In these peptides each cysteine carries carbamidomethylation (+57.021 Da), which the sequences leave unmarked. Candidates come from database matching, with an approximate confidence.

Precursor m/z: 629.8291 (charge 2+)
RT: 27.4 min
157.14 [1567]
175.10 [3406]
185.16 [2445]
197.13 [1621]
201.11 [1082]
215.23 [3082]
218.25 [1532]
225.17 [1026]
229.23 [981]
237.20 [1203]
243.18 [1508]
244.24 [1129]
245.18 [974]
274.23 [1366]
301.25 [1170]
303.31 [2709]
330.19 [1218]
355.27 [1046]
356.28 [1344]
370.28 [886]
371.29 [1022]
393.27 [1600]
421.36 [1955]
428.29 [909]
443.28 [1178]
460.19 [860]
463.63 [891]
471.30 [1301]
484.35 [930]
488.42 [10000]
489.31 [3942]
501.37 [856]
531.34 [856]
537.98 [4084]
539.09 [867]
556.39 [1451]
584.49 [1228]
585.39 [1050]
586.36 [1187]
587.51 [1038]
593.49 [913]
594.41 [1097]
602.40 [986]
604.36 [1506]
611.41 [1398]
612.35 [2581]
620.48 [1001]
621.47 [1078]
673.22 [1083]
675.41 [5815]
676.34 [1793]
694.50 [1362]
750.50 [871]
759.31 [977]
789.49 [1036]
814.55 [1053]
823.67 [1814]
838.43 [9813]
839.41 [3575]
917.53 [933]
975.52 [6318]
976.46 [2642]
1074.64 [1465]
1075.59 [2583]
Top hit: ALVHYADGEKR
Conf.: 99%
Modified residues: none; Formula: C55H87N17O17; Monoisotopic mass: 1257.6466 Da; Precursor mass error: -2.3 ppm; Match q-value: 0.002; Termini: one end was not made by the enzyme
Identified fragments: 175.10 -> y1+ | 303.31 -> y2+ | 604.36 -> y5+ | 675.41 -> y6+ | 838.43 -> y7+ | 975.52 -> y8+ | 488.42 -> y8++ | 1074.64 -> y9+ | 537.98 -> y9++ | 594.41 -> y10++ | 185.16 -> b2+ | 421.36 -> b4+ | 584.49 -> b5+ | 471.30 -> y4-H2O+ | 586.36 -> y5-H2O+ | 393.27 -> a4+ | 556.39 -> a5+ | 157.14 -> a2+ or y1-H2O+ | 676.34 -> y6+ isotope | 839.41 -> y7+ isotope | 976.46 -> y8+ isotope

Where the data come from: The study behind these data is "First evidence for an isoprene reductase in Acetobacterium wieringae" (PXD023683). The sample: organism: enrichment culture (Acetobacterium wieringae and Comamonas sp.); material: cells; medium: H2/bicarbonate minimal medium; treatment: isoprene; time: 10 days. Protein cleavage by trypsin. Acquisition: HCD on Orbitrap Fusion Lumos. The fragment scans are low resolution (about ±0.5 m/z).